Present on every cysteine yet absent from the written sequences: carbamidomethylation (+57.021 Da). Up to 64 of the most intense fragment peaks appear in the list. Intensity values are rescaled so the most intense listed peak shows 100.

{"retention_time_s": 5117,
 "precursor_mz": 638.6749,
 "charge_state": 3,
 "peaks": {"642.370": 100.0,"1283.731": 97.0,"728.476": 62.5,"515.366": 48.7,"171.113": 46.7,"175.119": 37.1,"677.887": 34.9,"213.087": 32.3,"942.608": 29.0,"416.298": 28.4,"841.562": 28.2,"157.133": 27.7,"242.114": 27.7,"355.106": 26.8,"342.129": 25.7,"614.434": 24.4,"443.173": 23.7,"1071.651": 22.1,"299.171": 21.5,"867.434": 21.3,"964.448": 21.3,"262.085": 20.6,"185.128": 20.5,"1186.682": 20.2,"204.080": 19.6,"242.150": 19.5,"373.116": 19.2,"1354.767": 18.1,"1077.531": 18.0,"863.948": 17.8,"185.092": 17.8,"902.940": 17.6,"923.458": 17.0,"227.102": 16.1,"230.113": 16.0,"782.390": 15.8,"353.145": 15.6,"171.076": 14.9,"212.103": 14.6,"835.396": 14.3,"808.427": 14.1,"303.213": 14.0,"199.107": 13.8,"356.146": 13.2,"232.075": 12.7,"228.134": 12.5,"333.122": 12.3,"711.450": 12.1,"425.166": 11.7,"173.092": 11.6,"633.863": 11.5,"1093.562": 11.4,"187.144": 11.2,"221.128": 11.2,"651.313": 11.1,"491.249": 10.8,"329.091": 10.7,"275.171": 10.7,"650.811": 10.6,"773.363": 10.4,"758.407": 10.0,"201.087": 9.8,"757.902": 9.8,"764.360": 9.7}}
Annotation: 175.12 [y(1)], 303.21 [y(2)], 416.30 [y(3)], 515.37 [y(4)], 614.43 [y(5)], 728.48 [y(6)], 841.56 [y(7)], 942.61 [y(8)], 1071.65 [y(9)], 1186.68 [y(10)], 1283.73 [y(11)], 642.37 [y(11)++], 1354.77 [y(12)], 677.89 [y(12)++], 757.90 [y(13)++], 808.43 [y(14)++], 171.11 [b(2)], 299.17 [b(3)], 711.45 [y(6)-NH3], 863.95 [y(15)-NH3++], 185.09 [internal PD-CO], 204.08 [internal CA-CO], 212.10 [internal QT-H2O], 213.09 [internal PD], 228.13 [internal VQ], 230.11 [internal QT], 232.08 [internal CA], 262.09 [internal TC], 333.12 [internal TCA], 342.13 [internal PDE], 443.17 [internal PDET], 758.41 [y(13)++ 13C]
Putative peptide: AVQTCAPDETLNVVLKR - firm
Modifications: only the fixed ones
Chemical formula: C81H140N24O27S
Calculated mass: 1913.0040 Da
Bonds covered: 15 of 16
From protein: CBS domain protein (SPOA0034, Q5LLL6)
Position in protein: 111-127
Order not fixed by the main ion series: A1-V2

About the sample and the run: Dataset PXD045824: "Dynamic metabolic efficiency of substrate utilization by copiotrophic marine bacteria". Species in the dataset: Alteromonas macleodii and Ruegeria pomeroyi DSS-3. The sample: strain: DSS-3; material: cells; medium: acetate. The digesting enzyme was trypsin. Recorded on Orbitrap Fusion.